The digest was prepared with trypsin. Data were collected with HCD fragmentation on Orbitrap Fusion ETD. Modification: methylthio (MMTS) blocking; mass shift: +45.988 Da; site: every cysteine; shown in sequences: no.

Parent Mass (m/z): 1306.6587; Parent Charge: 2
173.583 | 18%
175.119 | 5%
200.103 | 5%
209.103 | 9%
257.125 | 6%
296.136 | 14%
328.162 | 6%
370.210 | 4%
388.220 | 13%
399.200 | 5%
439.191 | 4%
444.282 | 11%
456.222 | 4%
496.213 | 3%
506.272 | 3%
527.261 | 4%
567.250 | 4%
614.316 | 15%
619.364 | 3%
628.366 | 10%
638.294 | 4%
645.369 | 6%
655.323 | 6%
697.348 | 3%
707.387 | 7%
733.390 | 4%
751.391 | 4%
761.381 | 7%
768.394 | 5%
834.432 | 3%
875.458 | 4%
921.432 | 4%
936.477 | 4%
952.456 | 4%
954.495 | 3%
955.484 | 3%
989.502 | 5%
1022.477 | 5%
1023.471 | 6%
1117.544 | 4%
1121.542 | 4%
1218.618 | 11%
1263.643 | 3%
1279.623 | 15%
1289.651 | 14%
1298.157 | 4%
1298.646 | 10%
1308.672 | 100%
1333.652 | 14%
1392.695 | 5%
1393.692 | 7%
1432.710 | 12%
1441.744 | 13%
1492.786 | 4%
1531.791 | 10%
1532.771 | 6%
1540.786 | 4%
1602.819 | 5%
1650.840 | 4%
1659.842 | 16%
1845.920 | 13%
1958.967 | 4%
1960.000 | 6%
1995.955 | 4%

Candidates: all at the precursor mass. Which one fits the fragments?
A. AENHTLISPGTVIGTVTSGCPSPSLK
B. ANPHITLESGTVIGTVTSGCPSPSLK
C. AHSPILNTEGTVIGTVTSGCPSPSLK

AHSPILNTEGTVIGTVTSGCPSPSLK, option C. Series b and y, matched ions: 7 for A, 7 for B and 13 for C.

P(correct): 99%
Ions assigned: b2 209.103 | b3 296.136 | y4 444.282 | b5 506.272 | b6 619.364 | y6 628.366 | b7 733.390 | b8 834.432 | y9 921.432 | y10 1022.477 | b11 1121.542 | y13 1279.623 | precursor-NH3²⁺ 1298.157 | y14 1392.695 | y14 13C 1393.692
Likely co-fragmented peptide: AQGAAQGAIWGAVVDTQNTEQTLQR, charge 2, m/z 1307.15; its peaks: y1 175.119 | b2 200.103 | b3 257.125 | b4 328.162 | b5 399.200 | b6 527.261 | y5 645.369 | y7 875.458 | y8 989.502 | y12 1432.710 | y14 1602.819 | y15 1659.842 | y16 1845.920